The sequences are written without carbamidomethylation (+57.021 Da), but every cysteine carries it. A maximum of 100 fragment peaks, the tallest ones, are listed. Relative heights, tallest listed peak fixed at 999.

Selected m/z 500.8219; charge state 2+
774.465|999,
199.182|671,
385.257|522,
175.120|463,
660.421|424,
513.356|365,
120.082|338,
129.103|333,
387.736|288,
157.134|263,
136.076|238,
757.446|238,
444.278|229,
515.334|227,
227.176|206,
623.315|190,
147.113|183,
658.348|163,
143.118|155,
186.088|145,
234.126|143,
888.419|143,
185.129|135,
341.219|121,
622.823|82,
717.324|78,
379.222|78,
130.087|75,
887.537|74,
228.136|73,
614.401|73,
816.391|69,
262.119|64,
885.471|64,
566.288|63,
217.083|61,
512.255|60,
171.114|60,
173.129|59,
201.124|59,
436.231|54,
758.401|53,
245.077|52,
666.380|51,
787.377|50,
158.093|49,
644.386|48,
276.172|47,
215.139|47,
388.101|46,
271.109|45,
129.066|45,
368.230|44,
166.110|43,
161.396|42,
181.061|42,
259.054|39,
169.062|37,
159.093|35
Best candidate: LLNFKPLR
Conf.: 99%
Molecular formula: C48H81N13O10 | Calculated mass: 999.6229 Da | Explained intensity: 56% | Bond coverage: 6 of 7 | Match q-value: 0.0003 | Precursor neutral mass: 999.629 Da | Order not shown by the fragments: P6-L7
What each peak is: 175.120: y1 | 385.257: y3 | 513.356: y4 | 660.421: y5 | 774.465: y6 | 387.736: y6^2 | 444.278: y7^2 | 227.176: b2 | 341.219: b3 | 158.093: y1-NH3 | 368.230: y3-NH3 | 379.222: y6-NH3^2 | 199.182: a2 | 228.136: LN internal | 234.126: NF-CO internal | 262.119: NF internal | 276.172: FK internal | 120.082: Imm-F

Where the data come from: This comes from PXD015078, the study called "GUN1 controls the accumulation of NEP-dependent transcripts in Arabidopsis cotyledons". The sample comes from Arabidopsis thaliana. The sample: strain: Col-0; genotype: wild type; material: seedlings (cotyledons); treatment: lincomycin; time: 6 days after sowing; extract: soluble protein fraction. enzyme=trypsin. Acquisition was done on Q Exactive.